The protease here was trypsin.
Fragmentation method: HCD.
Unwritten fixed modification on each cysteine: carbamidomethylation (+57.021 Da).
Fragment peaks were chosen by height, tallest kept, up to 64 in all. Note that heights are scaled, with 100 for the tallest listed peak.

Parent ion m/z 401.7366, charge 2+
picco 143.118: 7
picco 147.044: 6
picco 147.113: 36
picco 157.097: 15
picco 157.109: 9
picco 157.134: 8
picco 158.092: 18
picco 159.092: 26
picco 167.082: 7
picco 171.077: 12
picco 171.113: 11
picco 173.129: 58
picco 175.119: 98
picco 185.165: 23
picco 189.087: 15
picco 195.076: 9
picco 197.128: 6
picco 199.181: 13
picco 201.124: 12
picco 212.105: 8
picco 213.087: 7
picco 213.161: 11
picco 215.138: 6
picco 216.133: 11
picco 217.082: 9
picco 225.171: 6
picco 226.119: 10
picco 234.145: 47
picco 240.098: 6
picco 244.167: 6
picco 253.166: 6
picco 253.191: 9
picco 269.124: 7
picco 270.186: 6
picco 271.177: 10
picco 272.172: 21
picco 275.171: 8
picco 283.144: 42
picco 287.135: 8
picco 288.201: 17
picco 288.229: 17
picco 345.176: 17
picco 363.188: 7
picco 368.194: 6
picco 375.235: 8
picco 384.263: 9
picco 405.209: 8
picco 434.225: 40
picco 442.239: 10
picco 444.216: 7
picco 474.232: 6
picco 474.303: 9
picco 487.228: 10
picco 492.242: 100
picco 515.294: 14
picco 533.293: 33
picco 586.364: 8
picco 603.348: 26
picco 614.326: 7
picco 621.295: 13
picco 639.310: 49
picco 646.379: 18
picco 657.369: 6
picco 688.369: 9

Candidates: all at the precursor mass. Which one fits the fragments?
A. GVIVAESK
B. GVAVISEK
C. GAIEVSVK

A = GVIVAESK. Counting the matched b and y ions gives 7 for A, 4 for B and 1 for C.

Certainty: confident, 99%
Peak labels:
y_1+: 147.113
b_2+: 157.097
y_2-H2O+: 216.133
y_2+: 234.145
y_3-H2O+: 345.176
y_3+: 363.188
y_4+: 434.225
y_5+: 533.293
y_6+: 646.379